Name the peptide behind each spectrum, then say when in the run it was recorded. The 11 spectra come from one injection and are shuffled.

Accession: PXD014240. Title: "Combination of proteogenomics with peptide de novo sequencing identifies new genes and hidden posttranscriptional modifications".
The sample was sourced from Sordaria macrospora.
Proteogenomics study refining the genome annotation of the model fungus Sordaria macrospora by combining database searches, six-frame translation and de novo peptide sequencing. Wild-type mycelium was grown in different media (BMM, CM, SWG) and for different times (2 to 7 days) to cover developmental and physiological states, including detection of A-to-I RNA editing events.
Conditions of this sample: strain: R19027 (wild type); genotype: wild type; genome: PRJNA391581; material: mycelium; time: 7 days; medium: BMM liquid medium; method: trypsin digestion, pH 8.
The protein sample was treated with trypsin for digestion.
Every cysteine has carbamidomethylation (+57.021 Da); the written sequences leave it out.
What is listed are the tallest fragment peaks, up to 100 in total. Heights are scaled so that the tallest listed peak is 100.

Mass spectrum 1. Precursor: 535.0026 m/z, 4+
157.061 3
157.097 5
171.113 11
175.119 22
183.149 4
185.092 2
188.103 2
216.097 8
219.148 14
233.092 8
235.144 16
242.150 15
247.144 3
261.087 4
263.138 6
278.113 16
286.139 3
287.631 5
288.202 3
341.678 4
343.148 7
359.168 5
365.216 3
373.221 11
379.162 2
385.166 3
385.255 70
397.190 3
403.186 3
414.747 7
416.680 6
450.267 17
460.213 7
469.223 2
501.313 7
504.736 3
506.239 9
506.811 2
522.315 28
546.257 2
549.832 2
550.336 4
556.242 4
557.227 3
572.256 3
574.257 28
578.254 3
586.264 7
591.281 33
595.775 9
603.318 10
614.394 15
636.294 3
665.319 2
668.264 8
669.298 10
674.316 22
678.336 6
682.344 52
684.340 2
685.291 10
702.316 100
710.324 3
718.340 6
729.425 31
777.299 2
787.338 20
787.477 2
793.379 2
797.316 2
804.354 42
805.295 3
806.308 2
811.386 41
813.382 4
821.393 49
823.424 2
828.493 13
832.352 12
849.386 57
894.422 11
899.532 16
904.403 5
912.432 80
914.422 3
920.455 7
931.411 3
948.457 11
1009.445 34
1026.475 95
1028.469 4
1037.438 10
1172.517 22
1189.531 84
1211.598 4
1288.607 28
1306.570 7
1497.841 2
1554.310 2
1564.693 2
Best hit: SDRTNQFVYNTECHPLR
Estimated confidence: 99%
Other contenders: none
Peaks accounted for: 175.119 y1, 188.103 internal-TN-CO, 216.097 internal-TN, 219.148 internal-FV-CO, 235.144 internal-VY-CO, 247.144 internal-FV, 263.138 internal-VY, 278.113 internal-YN, 287.631 b5(2+), 288.202 y2, 341.678 y5(2+), 343.148 b6-NH3(2+), 359.168 b3, 379.162 internal-YNT, 385.255 y3, 397.190 y9(3+), 416.680 b7-NH3(2+), 460.213 b4, 504.736 y8-H2O(2+), 522.315 y4, 556.242 b5-H2O, 557.227 b5-NH3, 574.257 b5, 586.264 y9-H2O(2+), 636.294 y10-NH3(2+), 665.319 y5-NH3, 674.316 a6, 682.344 y5, 685.291 b6-NH3, 702.316 b6, 718.340 y11(2+), 793.379 y6-H2O, 811.386 y6, 821.393 a7, 832.352 b7-NH3, 849.386 b7, 894.422 y7-H2O, 912.432 y7, 920.455 a8, 948.457 b8, 1009.445 y8-NH3, 1026.475 y8, 1172.517 y9-NH3, 1189.531 y9, 1288.607 y10
Likely interfering peptide: GLAVDLKPTR, 2+, precursor 535.32. Ions: 171.113 b2, 242.150 b3, 373.221 y3, 501.313 y4, 614.394 y5, 729.425 y6, 828.493 y7, 899.532 y8
Elution time: 27.1 minutes

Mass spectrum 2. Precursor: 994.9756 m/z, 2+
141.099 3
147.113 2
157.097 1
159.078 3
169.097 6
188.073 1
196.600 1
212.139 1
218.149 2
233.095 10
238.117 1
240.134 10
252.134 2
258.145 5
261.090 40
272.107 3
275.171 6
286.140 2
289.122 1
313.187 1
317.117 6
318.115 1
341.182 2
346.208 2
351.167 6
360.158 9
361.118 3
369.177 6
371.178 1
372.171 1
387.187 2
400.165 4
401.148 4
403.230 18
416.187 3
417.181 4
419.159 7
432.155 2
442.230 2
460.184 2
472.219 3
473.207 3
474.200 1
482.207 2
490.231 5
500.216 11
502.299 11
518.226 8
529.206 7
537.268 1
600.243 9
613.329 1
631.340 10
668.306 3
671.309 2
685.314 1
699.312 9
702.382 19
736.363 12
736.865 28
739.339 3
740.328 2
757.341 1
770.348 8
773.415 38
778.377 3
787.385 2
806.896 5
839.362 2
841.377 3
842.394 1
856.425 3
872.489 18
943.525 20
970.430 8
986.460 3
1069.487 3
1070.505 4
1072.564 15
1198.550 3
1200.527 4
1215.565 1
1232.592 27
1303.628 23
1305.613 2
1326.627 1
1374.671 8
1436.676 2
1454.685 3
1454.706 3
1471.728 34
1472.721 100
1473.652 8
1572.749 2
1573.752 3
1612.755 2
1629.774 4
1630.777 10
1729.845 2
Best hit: MEVGTPAACEAVAAEVGAGAK
Estimated confidence: 99%
Other contenders: none
Peaks accounted for: 147.113 y1, 157.097 internal-VG, 159.078 internal-GT, 169.097 internal-PA, 218.149 y2, 233.095 a2, 240.134 internal-PAA, 258.145 y3-NH3, 261.090 b2, 275.171 y3, 286.140 internal-EVG, 313.187 internal-AVAA, 341.182 internal-TPAA, 346.208 y4, 360.158 b3, 361.118 internal-ACE, 387.187 internal-EVGT, 400.165 internal-PAAC, 403.230 y5, 417.181 b4, 432.155 internal-AACE, 460.184 internal-CEAV, 490.231 a5, 500.216 b5-H2O, 502.299 y6, 518.226 b5, 529.206 internal-PAACE, 600.243 internal-PAACEA, 613.329 y7-H2O, 631.340 y7, 668.306 b7-H2O, 702.382 y8, 736.363 y16(2+), 739.339 b8-H2O, 773.415 y9, 778.377 y17-NH3(2+), 856.425 y19-NH3(2+), 872.489 y10, 943.525 y11, 986.460 parent-NH3(2+), 1072.564 y12, 1215.565 y13-NH3, 1232.592 y13, 1303.628 y14, 1374.671 y15, 1454.685 y16-NH3, 1471.728 y16, 1612.755 y18-NH3, 1629.774 y18
Elution time: 53.9 minutes

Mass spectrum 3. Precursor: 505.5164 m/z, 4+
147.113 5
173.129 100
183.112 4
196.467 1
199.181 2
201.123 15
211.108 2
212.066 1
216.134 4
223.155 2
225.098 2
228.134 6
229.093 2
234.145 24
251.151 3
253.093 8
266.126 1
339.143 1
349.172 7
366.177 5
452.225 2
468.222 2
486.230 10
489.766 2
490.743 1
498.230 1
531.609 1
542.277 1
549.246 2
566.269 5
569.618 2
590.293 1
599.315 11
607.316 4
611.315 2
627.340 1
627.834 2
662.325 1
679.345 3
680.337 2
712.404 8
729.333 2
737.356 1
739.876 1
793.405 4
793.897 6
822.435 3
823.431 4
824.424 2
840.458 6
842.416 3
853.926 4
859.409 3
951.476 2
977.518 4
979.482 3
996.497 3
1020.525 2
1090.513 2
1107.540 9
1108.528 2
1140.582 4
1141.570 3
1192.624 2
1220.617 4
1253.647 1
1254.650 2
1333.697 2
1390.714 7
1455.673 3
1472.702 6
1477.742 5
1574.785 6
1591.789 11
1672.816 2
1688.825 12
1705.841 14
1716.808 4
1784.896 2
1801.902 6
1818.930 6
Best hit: SLLNNSHLYHQILHDSK
Estimated confidence: 99%
Other contenders: none
Peaks accounted for: 147.113 y1, 173.129 a2, 183.112 b2-H2O, 201.123 b2, 216.134 y2-H2O, 223.155 internal-HL-CO, 225.098 internal-SH, 228.134 internal-LN, 229.093 internal-NN, 234.145 y2, 251.151 internal-HL, 253.093 internal-HD, 266.126 internal-HQ, 339.143 internal-NSH, 349.172 y3, 366.177 internal-LHD, 452.225 internal-NSHL, 468.222 y4-H2O, 486.230 y4, 590.293 b10(2+), 599.315 y5, 611.315 b6-H2O, 627.340 y10(2+), 712.404 y6, 822.435 y7-H2O, 823.431 y7-NH3, 840.458 y7, 977.518 y8, 1140.582 y9, 1253.647 y10, 1254.650 y10+i, 1390.714 y11, 1477.742 y12, 1574.785 y13-NH3, 1591.789 y13, 1688.825 y14-NH3, 1705.841 y14, 1801.902 y15-NH3, 1818.930 y15
Elution time: 35.4 minutes

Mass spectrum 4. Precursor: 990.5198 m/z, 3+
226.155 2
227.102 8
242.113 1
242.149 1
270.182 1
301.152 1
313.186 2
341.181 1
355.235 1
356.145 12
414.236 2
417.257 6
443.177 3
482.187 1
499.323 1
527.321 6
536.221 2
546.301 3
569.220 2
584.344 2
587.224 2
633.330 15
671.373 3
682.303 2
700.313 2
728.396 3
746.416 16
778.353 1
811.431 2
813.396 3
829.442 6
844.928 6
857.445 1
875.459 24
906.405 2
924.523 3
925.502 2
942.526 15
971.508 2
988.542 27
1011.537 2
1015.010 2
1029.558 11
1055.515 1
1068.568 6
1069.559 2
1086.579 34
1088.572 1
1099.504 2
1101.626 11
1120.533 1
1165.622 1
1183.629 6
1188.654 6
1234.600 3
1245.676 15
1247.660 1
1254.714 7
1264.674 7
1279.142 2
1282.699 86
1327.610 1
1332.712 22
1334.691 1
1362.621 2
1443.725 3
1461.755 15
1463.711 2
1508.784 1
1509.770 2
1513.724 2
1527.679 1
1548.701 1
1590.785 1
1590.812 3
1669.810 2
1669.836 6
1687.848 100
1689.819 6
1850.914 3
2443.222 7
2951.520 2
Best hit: KGDLLGSGTISGPVPEESGSLLELSEGGKR
Estimated confidence: 99%
Other contenders: none
Peaks accounted for: 227.102 internal-PE, 242.113 internal-SGP, 301.152 b3, 341.181 internal-SGPV, 356.145 internal-PEE, 414.236 b4, 417.257 y4, 443.177 internal-PEES, 499.323 a5, 527.321 b5, 546.301 y5, 584.344 b6, 633.330 y6, 671.373 b7, 728.396 b8, 746.416 y7, 811.431 b9-H2O, 829.442 b9, 857.445 y8-H2O, 875.459 y8, 924.523 b10-H2O, 925.502 b10-NH3, 942.526 b10, 971.508 y9-NH3, 988.542 y9, 1011.537 b11-H2O, 1029.558 b11, 1068.568 b12-H2O, 1069.559 b12-NH3, 1086.579 b12, 1101.626 y10, 1165.622 b13-H2O, 1183.629 b13, 1188.654 y11, 1245.676 y12, 1254.714 a14, 1282.699 b14, 1332.712 y13, 1461.755 y14, 1508.784 b16, 1590.785 y15, 1669.836 y16-H2O, 1687.848 y16, 1850.914 b20-H2O, 2443.222 y25
Likely interfering peptide: GLVYDAQNTLQEICGSGR, 2+, precursor 990.97. Ions: 270.182 b3, 536.221 y5, 778.353 y7, 906.405 y8, 1548.701 y14
Elution time: 63.4 minutes

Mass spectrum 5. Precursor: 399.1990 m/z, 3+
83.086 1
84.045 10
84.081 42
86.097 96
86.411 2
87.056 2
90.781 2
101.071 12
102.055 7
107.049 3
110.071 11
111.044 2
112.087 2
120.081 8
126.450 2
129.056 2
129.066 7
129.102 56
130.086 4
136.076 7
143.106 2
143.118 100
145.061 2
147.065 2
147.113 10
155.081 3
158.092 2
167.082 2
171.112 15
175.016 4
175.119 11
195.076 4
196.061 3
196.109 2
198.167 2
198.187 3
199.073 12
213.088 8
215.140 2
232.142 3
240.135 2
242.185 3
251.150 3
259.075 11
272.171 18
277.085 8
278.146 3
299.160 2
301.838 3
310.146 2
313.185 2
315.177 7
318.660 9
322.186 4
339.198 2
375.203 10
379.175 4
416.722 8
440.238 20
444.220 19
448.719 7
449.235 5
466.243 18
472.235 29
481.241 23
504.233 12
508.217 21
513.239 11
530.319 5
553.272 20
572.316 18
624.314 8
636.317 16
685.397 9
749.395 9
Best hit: GLEM[Oxidation]IKEM[Oxidation]GR
Estimated confidence: 99%
Other contenders: none
Peaks accounted for: 84.045 E-H2O immonium, 84.081 K-NH3 immonium, 86.097 L/I immonium, 102.055 E immonium, 112.087 R-NH3 immonium, 143.118 a2, 158.092 y1-NH3, 171.112 b2, 175.119 y1, 232.142 y2, 242.185 internal-IK, 259.075 internal-EM[Oxidation]-H2O, 277.085 internal-EM[Oxidation], 310.146 y5-NH3(2+), 315.177 y3-CH4SO, 318.660 y5(2+), 375.203 y6(2+), 379.175 y3, 416.722 y7-CH4SO(2+), 444.220 y4-CH4SO, 448.719 y7(2+), 481.241 y8-CH4SO(2+), 504.233 y8-H2O(2+), 508.217 y4, 513.239 y8(2+), 572.316 y5-CH4SO, 636.317 y5, 685.397 y6-CH4SO, 749.395 y6
Elution time: 13.2 minutes

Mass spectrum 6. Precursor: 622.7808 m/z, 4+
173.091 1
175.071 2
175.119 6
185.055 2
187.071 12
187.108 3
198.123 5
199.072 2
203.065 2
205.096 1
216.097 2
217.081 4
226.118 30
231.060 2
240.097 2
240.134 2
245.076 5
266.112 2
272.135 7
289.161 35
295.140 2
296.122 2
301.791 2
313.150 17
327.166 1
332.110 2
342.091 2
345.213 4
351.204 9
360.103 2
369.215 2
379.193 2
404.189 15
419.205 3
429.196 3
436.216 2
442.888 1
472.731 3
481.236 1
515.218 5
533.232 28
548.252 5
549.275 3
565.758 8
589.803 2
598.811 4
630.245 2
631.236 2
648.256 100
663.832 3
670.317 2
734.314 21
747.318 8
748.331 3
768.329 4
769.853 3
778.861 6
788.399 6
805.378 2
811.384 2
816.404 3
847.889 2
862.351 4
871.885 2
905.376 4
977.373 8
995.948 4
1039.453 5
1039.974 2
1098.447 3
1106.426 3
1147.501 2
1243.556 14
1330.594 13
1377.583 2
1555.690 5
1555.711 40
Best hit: GEPQSPAAVHHATVEDDVDEDNR
Estimated confidence: 99%
Other contenders: none
Peaks accounted for: 173.091 internal-AT, 175.119 y1, 187.071 b2, 198.123 internal-PQ-CO, 203.065 internal-DD-CO, 216.097 internal-QS, 217.081 internal-ED-CO, 226.118 internal-PQ, 231.060 internal-DD, 240.134 internal-PAA, 245.076 internal-ED, 266.112 b3-H2O, 272.135 y2-NH3, 289.161 y2, 295.140 internal-PQS-H2O, 313.150 internal-PQS, 327.166 internal-SPAA, 342.091 internal-EDD-H2O, 360.103 internal-EDD, 404.189 y3, 515.218 y4-H2O, 533.232 y4, 630.245 y5-H2O, 631.236 y5-NH3, 648.256 y5, 747.318 y6, 805.378 b16-NH3(2+), 862.351 y7, 977.373 y8, 1106.426 y9, 1377.583 y12
Elution time: 19.7 minutes

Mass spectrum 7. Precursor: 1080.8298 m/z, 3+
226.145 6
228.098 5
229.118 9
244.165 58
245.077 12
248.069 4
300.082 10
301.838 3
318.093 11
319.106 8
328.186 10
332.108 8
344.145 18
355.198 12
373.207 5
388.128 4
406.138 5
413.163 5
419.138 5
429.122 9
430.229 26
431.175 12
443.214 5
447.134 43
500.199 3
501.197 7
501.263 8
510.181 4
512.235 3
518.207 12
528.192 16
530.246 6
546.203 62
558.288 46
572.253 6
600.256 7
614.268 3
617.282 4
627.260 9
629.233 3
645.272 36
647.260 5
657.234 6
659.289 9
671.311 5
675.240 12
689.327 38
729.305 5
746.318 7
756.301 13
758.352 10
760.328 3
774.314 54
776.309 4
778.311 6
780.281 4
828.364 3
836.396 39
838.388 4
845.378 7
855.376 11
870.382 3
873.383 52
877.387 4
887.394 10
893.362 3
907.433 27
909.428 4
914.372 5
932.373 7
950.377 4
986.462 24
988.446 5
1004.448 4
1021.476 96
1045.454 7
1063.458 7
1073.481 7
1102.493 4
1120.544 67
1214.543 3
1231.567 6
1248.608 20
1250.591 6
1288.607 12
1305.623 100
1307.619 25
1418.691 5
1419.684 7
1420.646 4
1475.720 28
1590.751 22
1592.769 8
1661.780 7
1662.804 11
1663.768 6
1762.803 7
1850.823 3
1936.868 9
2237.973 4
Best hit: DSDEVVEVISCASSTADGLGQVNAFMGAGEPK
Estimated confidence: 99%
Other contenders: none
Peaks accounted for: 229.118 internal-EV, 244.165 y2, 245.077 internal-DE, 248.069 internal-SC, 300.082 b3-H2O, 318.093 b3, 319.106 internal-SCA, 328.186 internal-EVV, 332.108 internal-SDE, 344.145 internal-DEV, 355.198 y3-H2O, 373.207 y3, 406.138 internal-SCAS, 419.138 a4, 429.122 b4-H2O, 430.229 y4, 431.175 internal-SDEV, 443.214 internal-DEVV, 447.134 b4, 501.263 y5, 518.207 a5, 528.192 b5-H2O, 546.203 b5, 558.288 y6, 627.260 b6-H2O, 645.272 b6, 671.311 y7-H2O, 689.327 y7, 746.318 a7, 756.301 b7-H2O, 774.314 b7, 836.396 y8, 855.376 b8-H2O, 873.383 b8, 907.433 y9, 986.462 b9, 1004.448 y10-NH3, 1021.476 y10, 1120.544 y11, 1231.567 y12-NH3, 1248.608 y12, 1288.607 y13-NH3, 1305.623 y13, 1475.720 y15, 1590.751 y16, 1661.780 y17, 2237.973 y23-NH3
Elution time: 100.4 minutes

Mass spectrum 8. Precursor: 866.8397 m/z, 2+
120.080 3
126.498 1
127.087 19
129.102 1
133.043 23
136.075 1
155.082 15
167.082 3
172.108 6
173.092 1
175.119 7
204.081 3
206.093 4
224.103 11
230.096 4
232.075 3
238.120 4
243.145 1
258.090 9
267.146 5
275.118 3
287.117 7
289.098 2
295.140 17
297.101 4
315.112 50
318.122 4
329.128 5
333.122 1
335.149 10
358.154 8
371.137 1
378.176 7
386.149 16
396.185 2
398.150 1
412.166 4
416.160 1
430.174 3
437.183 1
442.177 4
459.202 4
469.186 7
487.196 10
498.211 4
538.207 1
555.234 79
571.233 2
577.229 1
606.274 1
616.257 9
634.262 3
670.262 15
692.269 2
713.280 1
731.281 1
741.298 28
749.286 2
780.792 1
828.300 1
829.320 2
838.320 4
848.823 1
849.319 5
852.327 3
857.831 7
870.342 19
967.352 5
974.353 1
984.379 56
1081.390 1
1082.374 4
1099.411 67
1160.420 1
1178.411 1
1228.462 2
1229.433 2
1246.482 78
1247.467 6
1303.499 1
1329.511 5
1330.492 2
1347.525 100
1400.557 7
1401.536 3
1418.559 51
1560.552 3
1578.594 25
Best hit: GPCATFDNEADGYCR
Estimated confidence: 99%
Other contenders: none
Peaks accounted for: 120.080 F immonium, 127.087 a2, 133.043 C(cam) immonium, 136.075 Y immonium, 155.082 b2, 173.092 internal-AT, 175.119 y1, 204.081 internal-CA-CO, 230.096 internal-PC-CO, 232.075 internal-CA, 258.090 internal-PC, 287.117 a3, 297.101 b3-H2O, 315.112 b3, 318.122 y2-NH3, 329.128 internal-PCA, 333.122 internal-CAT, 335.149 y2, 358.154 a4, 386.149 b4, 430.174 internal-PCAT, 459.202 a5, 469.186 b5-H2O, 487.196 b5, 498.211 y3, 538.207 y4-NH3, 555.234 y4, 606.274 a6, 616.257 b6-H2O, 634.262 b6, 670.262 y5, 692.269 internal-PCATFD, 731.281 b7-H2O, 741.298 y6, 749.286 b7, 780.792 y13-H2O(2+), 829.320 y14-H2O(2+), 838.320 y14(2+), 852.327 y7-H2O, 857.831 parent-H2O(2+), 870.342 y7, 967.352 y8-NH3, 984.379 y8, 1081.390 y9-H2O, 1082.374 y9-NH3, 1099.411 y9, 1160.420 b11-H2O, 1228.462 y10-H2O, 1246.482 y10, 1329.511 y11-H2O, 1330.492 y11-NH3, 1347.525 y11, 1400.557 y12-H2O, 1401.536 y12-NH3, 1418.559 y12, 1578.594 y13
Elution time: 32.6 minutes

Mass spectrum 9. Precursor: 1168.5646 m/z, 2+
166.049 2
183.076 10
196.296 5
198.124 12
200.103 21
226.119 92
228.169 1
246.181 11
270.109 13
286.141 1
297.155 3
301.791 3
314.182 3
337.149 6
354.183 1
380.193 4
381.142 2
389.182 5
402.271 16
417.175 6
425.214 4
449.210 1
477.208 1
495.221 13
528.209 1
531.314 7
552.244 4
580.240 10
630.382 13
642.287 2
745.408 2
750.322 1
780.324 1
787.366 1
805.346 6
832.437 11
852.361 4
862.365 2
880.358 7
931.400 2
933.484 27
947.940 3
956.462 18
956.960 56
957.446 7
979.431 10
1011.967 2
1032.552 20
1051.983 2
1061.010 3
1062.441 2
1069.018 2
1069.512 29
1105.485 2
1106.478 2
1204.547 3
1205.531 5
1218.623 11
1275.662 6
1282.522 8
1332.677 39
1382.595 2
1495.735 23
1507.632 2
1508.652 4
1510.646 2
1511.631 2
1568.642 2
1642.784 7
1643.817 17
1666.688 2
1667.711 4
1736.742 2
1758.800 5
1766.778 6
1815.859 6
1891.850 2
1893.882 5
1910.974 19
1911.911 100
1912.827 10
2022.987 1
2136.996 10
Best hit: AQPQPGDFYGGWVTSDVEGVVK
Estimated confidence: 99%
Other contenders: none
Peaks accounted for: 183.076 b2-NH3, 198.124 internal-QP-CO, 200.103 b2, 226.119 internal-QP, 228.169 y2-H2O, 246.181 y2, 270.109 internal-PGD, 286.141 internal-VEG, 297.155 b3, 380.193 internal-PQPG, 402.271 y4, 417.175 internal-PGDF, 425.214 b4, 495.221 internal-PQPGD, 531.314 y5, 580.240 internal-PGDFY, 630.382 y6, 642.287 internal-PQPGDF, 745.408 y7, 832.437 y8, 933.484 y9, 947.940 y18-NH3(2+), 956.462 y18(2+), 1011.967 y19-NH3(2+), 1032.552 y10, 1069.018 y20(2+), 1218.623 y11, 1275.662 y12, 1332.677 y13, 1495.735 y14, 1642.784 y15, 1893.882 y18-H2O, 1911.911 y18, 2136.996 y20
Elution time: 76.9 minutes

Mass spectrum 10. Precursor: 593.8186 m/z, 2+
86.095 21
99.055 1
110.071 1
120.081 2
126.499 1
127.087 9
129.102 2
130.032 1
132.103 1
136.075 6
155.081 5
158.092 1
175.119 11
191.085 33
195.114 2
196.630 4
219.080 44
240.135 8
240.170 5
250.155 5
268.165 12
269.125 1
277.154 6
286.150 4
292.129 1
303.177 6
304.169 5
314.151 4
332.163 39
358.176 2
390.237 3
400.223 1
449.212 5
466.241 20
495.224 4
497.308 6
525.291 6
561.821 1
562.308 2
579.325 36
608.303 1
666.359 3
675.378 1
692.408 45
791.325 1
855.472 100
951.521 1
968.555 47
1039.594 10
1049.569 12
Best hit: M[Oxidation]ALYLLYQR
Estimated confidence: 99%
Other contenders: none
Peaks accounted for: 86.095 L/I immonium, 136.075 Y immonium, 155.081 b2-CH4SO, 158.092 y1-NH3, 175.119 y1, 191.085 a2, 219.080 b2, 268.165 b3-CH4SO, 277.154 internal-LY, 286.150 y2-NH3, 292.129 internal-YQ, 303.177 y2, 304.169 a3, 314.151 b3-H2O, 332.163 b3, 390.237 internal-LYL, 449.212 y3-NH3, 466.241 y3, 495.224 b4, 561.821 parent-CH4SO(2+), 579.325 y4, 675.378 y5-NH3, 692.408 y5, 855.472 y6, 951.521 y7-NH3, 968.555 y7, 1039.594 y8
Elution time: 54.4 minutes

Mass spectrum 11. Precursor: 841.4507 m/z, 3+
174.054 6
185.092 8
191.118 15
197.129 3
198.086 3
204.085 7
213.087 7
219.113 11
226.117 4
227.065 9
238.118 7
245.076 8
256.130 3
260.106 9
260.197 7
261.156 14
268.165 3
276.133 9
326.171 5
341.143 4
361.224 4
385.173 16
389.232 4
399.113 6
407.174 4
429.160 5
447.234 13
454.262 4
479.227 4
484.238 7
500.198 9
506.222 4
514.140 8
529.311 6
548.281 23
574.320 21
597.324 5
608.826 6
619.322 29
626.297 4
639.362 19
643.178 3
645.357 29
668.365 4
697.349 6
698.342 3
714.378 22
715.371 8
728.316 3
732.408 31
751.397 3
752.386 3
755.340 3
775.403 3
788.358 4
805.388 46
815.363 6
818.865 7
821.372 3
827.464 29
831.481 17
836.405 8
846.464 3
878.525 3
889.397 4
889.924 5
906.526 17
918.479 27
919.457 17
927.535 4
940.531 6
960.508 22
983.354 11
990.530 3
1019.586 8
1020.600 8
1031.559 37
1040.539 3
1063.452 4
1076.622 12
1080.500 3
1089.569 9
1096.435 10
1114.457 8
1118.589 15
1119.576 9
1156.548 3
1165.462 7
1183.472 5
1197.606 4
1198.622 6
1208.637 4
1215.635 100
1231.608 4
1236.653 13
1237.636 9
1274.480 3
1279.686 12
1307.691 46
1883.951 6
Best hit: FAGLIHPGILGCAPSAEVLATWNK
Estimated confidence: 90%
Other contenders: none
Peaks accounted for: 185.092 internal-PS, 191.118 a2, 219.113 b2, 238.118 internal-APS-H2O, 256.130 internal-APS, 261.156 y2, 268.165 internal-PGI, 276.133 b3, 385.173 internal-PSAE, 447.234 y3, 484.238 internal-PSAEV, 548.281 y4, 597.324 internal-PSAEVL, 619.322 y5, 639.362 b6, 645.357 b13-H2O(2+), 715.371 y6-NH3, 732.408 y6, 831.481 y7, 878.525 a9, 906.526 b9, 960.508 y8, 1019.586 b10, 1031.559 y9, 1076.622 b11, 1118.589 y10, 1197.606 y11-H2O, 1198.622 y11-NH3, 1215.635 y11, 1236.653 b12, 1307.691 b13, 1883.951 y18
Elution time: 81.7 minutes